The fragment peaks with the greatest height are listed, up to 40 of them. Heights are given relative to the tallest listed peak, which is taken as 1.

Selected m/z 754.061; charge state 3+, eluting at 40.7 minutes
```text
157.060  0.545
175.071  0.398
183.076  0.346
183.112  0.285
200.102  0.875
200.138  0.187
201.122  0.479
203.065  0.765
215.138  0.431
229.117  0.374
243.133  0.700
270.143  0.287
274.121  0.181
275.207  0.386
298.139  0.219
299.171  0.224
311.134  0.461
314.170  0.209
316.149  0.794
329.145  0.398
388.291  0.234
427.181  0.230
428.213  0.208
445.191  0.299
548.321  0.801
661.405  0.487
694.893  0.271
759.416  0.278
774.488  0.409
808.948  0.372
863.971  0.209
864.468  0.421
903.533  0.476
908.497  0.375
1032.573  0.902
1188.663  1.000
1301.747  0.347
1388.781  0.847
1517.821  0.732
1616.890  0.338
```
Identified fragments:
275.207 y2 +KK
388.291 y3 +L
548.321 y4 +C(+57.02)
661.405 y5 +L
774.488 y6 +L
903.533 y7 +E
1032.573 y8 +E
1188.663 y9 +R
1301.747 y10 +L
1388.781 y11 +S
694.893 y11 2+
1517.821 y12 +E
759.416 y12 2+
1616.890 y13 +V
808.948 y13 2+
908.497 y15 2+ +AQ
203.065 b2 +SD
316.149 b3 +L
445.191 b4 +E
863.971 y14-H2O 2+
864.468 y14-NH3 2+
298.139 b3-H2O
427.181 b4-H2O
175.071 a2
183.112 int(SL-H2O)
200.102 int(AQ)
201.122 int(SL)
215.138 int(LE-CO)
229.117 int(DL)
243.133 int(LE)
274.121 int(LC(+57.02))
299.171 int(AQV)
311.134 int(EAQ-H2O)
314.170 int(LEA)
329.145 int(EAQ)
428.213 int(EAQV)
Plausible peptides:
  SDLEAQVESLREELLC(+57.02)LKK | very likely
Formula: C96H166N26O34S | Monoisotopic mass: 2259.1780 Da | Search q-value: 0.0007 | From protein: Keratin, type I cuticular Ha4 (Krt34, Q9D646) | Protein's organism: Mus musculus | Residues whose order the peaks leave open: S1-D2, A5-Q6

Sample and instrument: Sample source (organism): Mus musculus. Experimental condition: genotype: wild type; treatment: anti-MCCA antibody pull-down. The peptides result from digestion with trypsin. The instrument in this experiment was Q Exactive; ions were fragmented by HCD.